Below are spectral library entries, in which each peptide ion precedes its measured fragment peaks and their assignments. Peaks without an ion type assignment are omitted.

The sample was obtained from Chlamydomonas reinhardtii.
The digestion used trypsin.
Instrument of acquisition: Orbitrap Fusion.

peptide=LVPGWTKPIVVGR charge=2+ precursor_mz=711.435
159.091 6 immonium W
175.119 3 y1
185.165 13 a2
230.150 4 internal TK
341.161 7 internal PGW
442.208 4 internal PGWT
528.322 3 y9^2+
556.832 4 y10^2+
570.303 8 internal PGWTK
605.358 100 y11^2+
640.413 37 y6
654.892 3 y12^2+
768.509 9 y7
869.559 11 y8
1209.710 16 y11
Match confidence: 99%

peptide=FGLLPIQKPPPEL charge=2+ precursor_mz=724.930
205.097 31 b2
318.181 81 b3
339.203 22 internal PIQ
455.250 15 y4
509.800 41 y9^2+
552.303 100 y5
566.343 21 y10^2+
680.397 19 y6
715.917 13 parent-H2O^2+
808.455 26 y7
1018.594 87 y9
Match confidence: 99%

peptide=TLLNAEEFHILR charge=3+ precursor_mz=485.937
158.092 5 y1-NH3
175.119 12 y1
186.087 5 internal NA
187.144 100 a2
215.139 23 b2
228.134 13 internal LN
269.676 9 y4^2+
288.203 14 y2
299.171 6 internal LNA
401.286 11 y3
463.248 10 y7-H2O^2+
472.252 5 y7^2+
507.771 14 y8^2+
538.346 16 y4
564.793 13 y9^2+
621.334 19 y10^2+
685.413 19 y5
814.458 20 y6
943.499 24 y7
1014.536 13 y8
Match confidence: 99%

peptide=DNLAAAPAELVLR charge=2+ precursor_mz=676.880
175.119 15 y1
212.066 13 b2-H2O
230.077 60 b2
343.161 39 b3
369.176 11 internal APAE
414.198 18 b4
797.488 100 y7
868.523 46 y8
939.561 82 y9
1010.597 50 y10
Match confidence: 99%